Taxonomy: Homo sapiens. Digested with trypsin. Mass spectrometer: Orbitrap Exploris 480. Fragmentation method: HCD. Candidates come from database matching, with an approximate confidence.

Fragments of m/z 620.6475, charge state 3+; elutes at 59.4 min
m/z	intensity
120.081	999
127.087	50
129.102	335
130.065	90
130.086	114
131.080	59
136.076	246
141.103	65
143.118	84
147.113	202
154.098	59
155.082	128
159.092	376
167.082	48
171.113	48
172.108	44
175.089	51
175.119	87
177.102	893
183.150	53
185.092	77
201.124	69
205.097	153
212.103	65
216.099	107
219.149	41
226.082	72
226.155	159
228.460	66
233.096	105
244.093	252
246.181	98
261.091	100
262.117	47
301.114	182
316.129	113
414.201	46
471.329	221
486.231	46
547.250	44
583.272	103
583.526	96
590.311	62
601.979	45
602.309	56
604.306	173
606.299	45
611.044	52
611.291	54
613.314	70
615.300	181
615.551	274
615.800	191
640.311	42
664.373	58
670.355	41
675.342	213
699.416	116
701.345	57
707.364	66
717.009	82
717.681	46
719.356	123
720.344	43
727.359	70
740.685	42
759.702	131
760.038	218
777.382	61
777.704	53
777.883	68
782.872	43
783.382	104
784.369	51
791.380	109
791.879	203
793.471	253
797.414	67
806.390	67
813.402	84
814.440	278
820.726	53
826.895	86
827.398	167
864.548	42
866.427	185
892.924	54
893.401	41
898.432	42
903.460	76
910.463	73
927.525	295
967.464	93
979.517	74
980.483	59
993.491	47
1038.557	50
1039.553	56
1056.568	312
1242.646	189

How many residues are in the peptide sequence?
Number of residues: 16.

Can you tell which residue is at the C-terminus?
That is lysine (K).

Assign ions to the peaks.
- y1, 147.113
- y2, 246.181
- y4, 471.329
- y6, 699.416
- y7, 814.440
- y8, 927.525
- y9, 1056.568
- y10, 1242.646
- b2, 205.097
- y1-H2O, 129.102
- y1-NH3, 130.086
- y7-NH3, 797.414
- y9-H2O, 1038.557
- y10-NH3++, 613.314
- a2, 177.102
- int. NEG, 301.114
- int. NEGL, 414.201
- int. EGLW, 486.231
- imm F, 120.081
- imm W, 159.092
- y9-H2O 13C, 1039.553

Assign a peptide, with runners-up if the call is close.
GFNEGLWEIDNNPKVK, near certain